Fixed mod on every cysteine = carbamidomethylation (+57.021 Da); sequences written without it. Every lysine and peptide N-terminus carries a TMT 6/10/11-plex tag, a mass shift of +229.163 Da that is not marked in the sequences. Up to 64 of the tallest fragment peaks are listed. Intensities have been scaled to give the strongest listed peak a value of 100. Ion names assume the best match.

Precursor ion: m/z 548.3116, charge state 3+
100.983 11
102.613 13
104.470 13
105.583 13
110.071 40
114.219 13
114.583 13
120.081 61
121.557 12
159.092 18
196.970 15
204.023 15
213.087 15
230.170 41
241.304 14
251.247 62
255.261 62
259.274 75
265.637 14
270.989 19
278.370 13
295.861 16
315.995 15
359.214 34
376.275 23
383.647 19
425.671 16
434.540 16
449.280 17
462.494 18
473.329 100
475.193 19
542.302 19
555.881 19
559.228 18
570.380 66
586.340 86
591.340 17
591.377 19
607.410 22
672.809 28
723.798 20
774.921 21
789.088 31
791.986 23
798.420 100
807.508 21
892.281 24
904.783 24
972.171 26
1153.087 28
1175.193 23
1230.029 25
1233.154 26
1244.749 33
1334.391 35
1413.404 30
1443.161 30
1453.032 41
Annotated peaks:
* 376.275 = y1
* 473.329 = y2
* 570.380 = y3
* 359.214 = b1
* 586.340 = b3
* 798.420 = b5
* 120.081 = immonium F
* 230.170 = cleaved tag
Sequence: ELNPDFQPPK
Assignment confidence: almost certain, 99%
Chemical formula: C70[13C]8H121N15[15N]2O21; Mass error: -0.1 ppm; Backbone bonds with an ion: 6 of 9; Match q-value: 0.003; Taxon: Mytilus galloprovincialis; Stretches of unproven order: L2-N3, P4-D5, F6-Q7

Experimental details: Species sampled: Mytilus galloprovincialis. enzyme=trypsin. For these measurements the instrument was LTQ Orbitrap Elite.